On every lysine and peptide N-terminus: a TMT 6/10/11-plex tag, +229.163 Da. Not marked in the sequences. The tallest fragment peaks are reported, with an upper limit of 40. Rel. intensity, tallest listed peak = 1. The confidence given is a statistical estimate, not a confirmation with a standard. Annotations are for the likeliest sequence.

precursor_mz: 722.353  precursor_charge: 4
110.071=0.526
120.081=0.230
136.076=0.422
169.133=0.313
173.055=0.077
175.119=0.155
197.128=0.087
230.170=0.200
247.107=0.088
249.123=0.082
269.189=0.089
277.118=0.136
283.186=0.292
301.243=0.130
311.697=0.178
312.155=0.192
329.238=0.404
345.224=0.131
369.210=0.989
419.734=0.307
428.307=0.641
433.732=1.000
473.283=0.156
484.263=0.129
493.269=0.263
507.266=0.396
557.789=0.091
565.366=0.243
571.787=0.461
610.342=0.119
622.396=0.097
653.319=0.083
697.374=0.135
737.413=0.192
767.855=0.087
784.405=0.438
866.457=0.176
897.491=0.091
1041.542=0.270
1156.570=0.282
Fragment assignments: y1 +R = 175.119, y3 +GI = 345.224, y4 +Q = 473.283, y5 +H = 610.342, y6 +S = 697.374, y7 +S = 784.405, y8 +I = 897.491, y10 +GS = 1041.542, y11 +D = 1156.570, b1 +V = 329.238, b2 +V = 428.307, b3 +H = 565.366, b3++ = 283.186, b4++ +G = 311.697, b5 +D = 737.413, b5++ = 369.210, b6 +E = 866.457, b6++ = 433.732, b7++ +F = 507.266, b8++ +E = 571.787, b9++ +Y = 653.319, b11++ +ND = 767.855, a1 = 301.243, PV-CO internal = 169.133, GD internal = 173.055, PV internal = 197.128, EF-CO internal = 249.123, EF internal = 277.118, DPV internal = 312.155, imm(H) = 110.071, imm(F) = 120.081, imm(Y) = 136.076, whole tag = 230.170
Potential peptides:
1) VVHGDEFEYNDPVDGSISSHQGIR: 0.99
Modifications: only the fixed ones; Calculated mass: 2885.3783 Da; Share of listed intensity explained: 90%; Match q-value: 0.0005; Neutral mass: 2885.383 Da; Order not fixed by the main ion series: N10-D11, P12-V13, G15-S16, G22-I23

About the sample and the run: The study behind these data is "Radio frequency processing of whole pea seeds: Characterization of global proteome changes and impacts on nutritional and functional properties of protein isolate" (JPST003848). In terms of species, the sample is from Lathyrus oleraceus subsp. oleraceus. Experimental condition: material: seed protein isolate. Proteolysis was carried out with trypsin. Fragmentation by HCD; spectra measured on Q Exactive.